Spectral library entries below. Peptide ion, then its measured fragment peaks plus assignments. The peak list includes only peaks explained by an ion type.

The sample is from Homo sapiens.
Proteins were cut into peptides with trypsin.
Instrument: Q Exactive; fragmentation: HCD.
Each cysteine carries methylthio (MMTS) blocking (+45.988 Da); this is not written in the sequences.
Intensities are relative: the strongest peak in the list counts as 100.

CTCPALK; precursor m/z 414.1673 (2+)
70.066(38) <P immonium>
74.061(7) <T immonium>
84.081(16) <K-NH3 immonium>
86.097(100) <L/I immonium>
122.010(23) <a(1)+>
129.102(17) <y(1)-H2O+>
130.086(9) <y(1)-NH3+>
147.113(17) <y(1)+>
223.057(19) <a(2)+>
233.042(6) <b(2)-H2O+>
251.052(6) <b(2)+>
260.197(9) <y(2)+>
282.181(8) <PAL internal>
318.094(7) <CPA internal>
428.287(21) <y(4)+>
577.283(12) <y(5)+>
678.336(4) <y(6)+>
Estimated confidence: 99%